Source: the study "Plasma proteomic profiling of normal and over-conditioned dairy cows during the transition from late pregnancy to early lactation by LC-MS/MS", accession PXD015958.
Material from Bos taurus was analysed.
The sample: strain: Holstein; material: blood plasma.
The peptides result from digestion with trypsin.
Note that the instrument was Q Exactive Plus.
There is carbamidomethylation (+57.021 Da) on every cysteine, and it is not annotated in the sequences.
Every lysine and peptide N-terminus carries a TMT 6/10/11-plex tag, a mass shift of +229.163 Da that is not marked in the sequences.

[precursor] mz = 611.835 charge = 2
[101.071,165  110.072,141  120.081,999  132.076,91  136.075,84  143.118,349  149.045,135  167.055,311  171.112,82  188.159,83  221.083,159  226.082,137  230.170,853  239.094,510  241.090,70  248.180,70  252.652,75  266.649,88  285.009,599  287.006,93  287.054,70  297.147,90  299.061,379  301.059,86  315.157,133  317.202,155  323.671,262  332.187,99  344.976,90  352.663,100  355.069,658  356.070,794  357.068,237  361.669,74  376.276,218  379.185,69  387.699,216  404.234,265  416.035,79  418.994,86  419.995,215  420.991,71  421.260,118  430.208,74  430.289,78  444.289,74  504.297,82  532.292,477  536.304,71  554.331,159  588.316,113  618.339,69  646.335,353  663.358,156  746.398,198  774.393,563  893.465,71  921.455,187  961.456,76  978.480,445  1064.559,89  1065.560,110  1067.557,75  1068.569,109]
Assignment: SSQNQFGIL - very strong, 99%
Molecular formula: C51[13C]4H88N13[15N]O17
Calculated monoisotopic mass: 1221.6556 Da
Explained intensity: 37%
Taxon: Bos taurus
Cleavage: one end was not made by the enzyme
Labelled peaks:
[101.071,165 [Imm-Q]  110.072,141 [unassigned]  120.081,999 [Imm-F]  132.076,91 [unassigned]  136.075,84 [unassigned]  143.118,349 [unassigned]  149.045,135 [unassigned]  167.055,311 [unassigned]  171.112,82 [unassigned]  188.159,83 [unassigned]  221.083,159 [unassigned]  226.082,137 [unassigned]  230.170,853 [tag ion]  239.094,510 [unassigned]  241.090,70 [unassigned]  248.180,70 [unassigned]  252.652,75 [unassigned]  266.649,88 [unassigned]  285.009,599 [unassigned]  287.006,93 [unassigned]  287.054,70 [unassigned]  297.147,90 [unassigned]  299.061,379 [unassigned]  301.059,86 [unassigned]  315.157,133 [unassigned]  317.202,155 [b1]  323.671,262 [unassigned]  332.187,99 [unassigned]  344.976,90 [unassigned]  352.663,100 [unassigned]  355.069,658 [unassigned]  356.070,794 [unassigned]  357.068,237 [unassigned]  361.669,74 [unassigned]  376.276,218 [unassigned]  379.185,69 [unassigned]  387.699,216 [unassigned]  404.234,265 [b2]  416.035,79 [unassigned]  418.994,86 [unassigned]  419.995,215 [unassigned]  420.991,71 [unassigned]  421.260,118 [unassigned]  430.208,74 [unassigned]  430.289,78 [unassigned]  444.289,74 [unassigned]  504.297,82 [a3]  532.292,477 [b3]  536.304,71 [unassigned]  554.331,159 [unassigned]  588.316,113 [unassigned]  618.339,69 [a4]  646.335,353 [b4]  663.358,156 [unassigned]  746.398,198 [a5]  774.393,563 [b5]  893.465,71 [a6]  921.455,187 [b6]  961.456,76 [b7-NH3]  978.480,445 [b7]  1064.559,89 [unassigned]  1065.560,110 [unassigned]  1067.557,75 [unassigned]  1068.569,109 [unassigned]]